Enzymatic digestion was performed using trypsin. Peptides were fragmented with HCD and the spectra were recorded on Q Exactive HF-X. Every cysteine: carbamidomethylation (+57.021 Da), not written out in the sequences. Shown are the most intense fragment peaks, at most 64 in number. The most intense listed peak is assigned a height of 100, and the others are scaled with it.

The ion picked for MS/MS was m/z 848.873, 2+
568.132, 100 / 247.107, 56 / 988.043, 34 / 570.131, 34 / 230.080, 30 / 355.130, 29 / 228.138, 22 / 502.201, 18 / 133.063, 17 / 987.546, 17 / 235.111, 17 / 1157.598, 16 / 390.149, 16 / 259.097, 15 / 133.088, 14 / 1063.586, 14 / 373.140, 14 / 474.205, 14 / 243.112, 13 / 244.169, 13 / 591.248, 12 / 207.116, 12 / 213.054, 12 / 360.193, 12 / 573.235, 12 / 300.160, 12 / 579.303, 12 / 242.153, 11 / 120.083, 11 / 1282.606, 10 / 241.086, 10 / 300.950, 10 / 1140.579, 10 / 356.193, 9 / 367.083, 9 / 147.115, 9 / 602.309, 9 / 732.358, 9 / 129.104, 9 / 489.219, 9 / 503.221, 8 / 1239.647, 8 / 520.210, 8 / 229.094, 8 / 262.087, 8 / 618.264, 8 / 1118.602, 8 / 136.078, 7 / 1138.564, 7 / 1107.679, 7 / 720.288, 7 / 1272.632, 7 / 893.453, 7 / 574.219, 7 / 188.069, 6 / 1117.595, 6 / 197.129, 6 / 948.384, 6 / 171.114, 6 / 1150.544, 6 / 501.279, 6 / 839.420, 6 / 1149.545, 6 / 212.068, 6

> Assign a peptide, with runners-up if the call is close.
EENFAEEVM[+15.9949]NQINN
P(correct): 0.99

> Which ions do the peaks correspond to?
immonium F = 120.083, y1+ = 133.063, y2-H2O+ = 229.094, y2-NH3+ = 230.080, b2-H2O+ = 241.086, y2+ = 247.107, b2+ = 259.097, b3-H2O+ = 355.130, y3+ = 360.193, b3+ = 373.140, int M[+15.9949]NQ = 390.149, int VM[+15.9949]NQ = 489.219, b4-H2O+ = 502.201, b4+ = 520.210, b5-H2O+ = 573.235, b5-NH3+ = 574.219, b5+ = 591.248, b6+ = 720.288

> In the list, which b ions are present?
b2, b3, b4, b5 and b6.

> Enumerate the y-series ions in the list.
y1, y2 and y3.

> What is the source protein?
Elongation factor Ts (tsf, A0A1D2K631, Brochothrix thermosphacta), residues 281 to 294.

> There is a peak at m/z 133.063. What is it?
The signal at m/z 133.063 corresponds to y1+, namely the last residue (N), charge 1+.